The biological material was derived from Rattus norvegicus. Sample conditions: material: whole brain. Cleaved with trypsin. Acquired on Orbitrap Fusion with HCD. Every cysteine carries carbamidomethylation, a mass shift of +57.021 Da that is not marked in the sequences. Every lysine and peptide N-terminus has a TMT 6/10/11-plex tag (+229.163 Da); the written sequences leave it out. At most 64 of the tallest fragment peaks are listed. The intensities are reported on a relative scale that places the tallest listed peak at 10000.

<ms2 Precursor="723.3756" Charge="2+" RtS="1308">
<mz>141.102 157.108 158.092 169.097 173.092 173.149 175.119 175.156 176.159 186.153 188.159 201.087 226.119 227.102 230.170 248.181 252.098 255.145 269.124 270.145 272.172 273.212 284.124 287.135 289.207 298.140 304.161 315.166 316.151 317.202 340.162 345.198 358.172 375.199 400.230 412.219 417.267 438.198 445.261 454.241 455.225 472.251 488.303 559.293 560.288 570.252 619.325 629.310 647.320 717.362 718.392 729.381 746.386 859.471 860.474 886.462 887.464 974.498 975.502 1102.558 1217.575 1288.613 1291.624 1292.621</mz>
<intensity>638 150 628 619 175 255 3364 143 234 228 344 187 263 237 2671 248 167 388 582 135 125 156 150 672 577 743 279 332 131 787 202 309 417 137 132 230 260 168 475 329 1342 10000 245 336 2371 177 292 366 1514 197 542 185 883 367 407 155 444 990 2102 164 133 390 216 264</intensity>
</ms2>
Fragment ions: 175.119 [y1], 304.161 [y2], 375.199 [y3], 472.251 [y4], 886.462 [y8], 317.202 [b1], 445.261 [b2], 560.288 [b3], 647.320 [b4], 746.386 [b5], 859.471 [b6], 974.498 [b7], 157.108 [y1-H2O], 158.092 [y1-NH3], 287.135 [y2-NH3], 358.172 [y3-NH3], 454.241 [y4-H2O], 455.225 [y4-NH3], 570.252 [y5-NH3], 629.310 [b4-H2O], 289.207 [a1], 417.267 [a2], 619.325 [a4], 718.392 [a5], 141.102 [internal PA-CO], 169.097 [internal PA], 173.092 [internal AE-CO], 201.087 [internal AE], 284.124 [internal DPA], 298.140 [internal PAE], 230.170 [intact tag]
Proposed peptides: {"SQDSVLDPAER": "secure, 99%"}
Mods: only the fixed ones
Elemental formula: C57[13C]4H101N16[15N]O23
Calculated monoisotopic mass: 1444.7361 Da
Intensity explained: 76%
Bonds covered: 10 of 10
Measured neutral mass: 1444.737 Da
Residues the ladder does not order: none